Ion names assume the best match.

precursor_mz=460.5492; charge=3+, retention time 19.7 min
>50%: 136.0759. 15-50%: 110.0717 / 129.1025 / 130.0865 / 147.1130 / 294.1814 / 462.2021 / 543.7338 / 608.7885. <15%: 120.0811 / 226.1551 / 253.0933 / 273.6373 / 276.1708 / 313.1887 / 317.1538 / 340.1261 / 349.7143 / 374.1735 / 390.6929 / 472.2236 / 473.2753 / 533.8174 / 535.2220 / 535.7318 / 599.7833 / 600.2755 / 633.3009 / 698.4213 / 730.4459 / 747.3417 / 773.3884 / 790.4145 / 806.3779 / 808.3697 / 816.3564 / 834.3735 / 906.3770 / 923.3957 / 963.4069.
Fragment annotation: y1 147.1130, y2 294.1814, y4++ 273.6373, y10++ 608.7885, b5 633.3009, b5++ 317.1538, b6 747.3417, b6++ 374.1735, b7 834.3735, b9++ 543.7338, y1-H2O 129.1025, y1-NH3 130.0865, y2-H2O 276.1708, y10-H2O++ 599.7833, y10-NH3++ 600.2755, b7-H2O 816.3564, b9-NH3++ 535.2220, a7 806.3779, int. HD 253.0933, int. SHD 340.1261, immonium H 110.0717, immonium F 120.0811, immonium Y 136.0759
Assignment: YPRSENSHDFK
Est. probability: 0.99
Mods: none
Precursor mass error: -0.6 ppm
Share of listed intensity explained: 82%
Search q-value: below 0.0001
Measured neutral mass: 1378.626 Da

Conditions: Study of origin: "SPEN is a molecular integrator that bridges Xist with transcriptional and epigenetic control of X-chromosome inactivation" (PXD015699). Sample organism: Mus musculus. Recorded for this sample: material: nuclear extract; extract: GFP-trap immunoprecipitate. Enzyme used for proteolysis: trypsin. Fragmentation was carried out by HCD, with Q Exactive HF-X as the instrument.